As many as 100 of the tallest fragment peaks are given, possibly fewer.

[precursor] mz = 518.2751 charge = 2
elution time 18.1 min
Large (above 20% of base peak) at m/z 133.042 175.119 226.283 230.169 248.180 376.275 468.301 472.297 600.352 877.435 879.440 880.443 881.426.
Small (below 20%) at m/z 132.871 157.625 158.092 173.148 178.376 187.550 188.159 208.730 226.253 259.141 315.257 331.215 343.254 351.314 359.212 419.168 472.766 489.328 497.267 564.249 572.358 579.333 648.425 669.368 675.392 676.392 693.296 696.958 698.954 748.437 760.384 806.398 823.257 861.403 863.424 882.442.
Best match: [TMT6plex]-LEGAC[Carbamidomethyl]TR [almost certain]
Modifications: a TMT 6/10/11-plex tag on the N-terminus and carbamidomethylation on C5
Error: -2.4 ppm
Protein match: Protocadherin Fat 4 (FAT4, Q6V0I7)
Protein positions: 4162-4168
Species: Homo sapiens
Order not fixed by the main ion series: G3-A4
Fragment assignments: 230.169 (intact tag), 175.119 (y1), 472.297 (b2), 600.352 (b4), 133.042 (immonium C(cam)), 158.092 (y1-NH3), 693.296 (y6), 315.257 (a1), 343.254 (b1), 419.168 (y3-NH3), 760.384 (b5), 564.249 (y5), 572.358 (a4), 259.141 (y2-NH3)

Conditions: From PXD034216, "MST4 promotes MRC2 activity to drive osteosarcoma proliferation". The specimen is from Homo sapiens. The study examines how the kinase MST4 drives osteosarcoma cell proliferation. SaOS-2 osteosarcoma cells overexpressing MST4 were compared with empty-vector control cells (three dish replicates each) by TMT-labelled quantitative proteomics, with follow-up PRM validation and siRNA knockdown of candidate proteins. Conditions of this sample: strain: SaOS-2; material: osteosarcoma cells; tmt mix: MST4 overexpression and empty vector control, three replicates each. Protease: trypsin. The peptide ions were fragmented by HCD; the mass spectrometer was Orbitrap Fusion.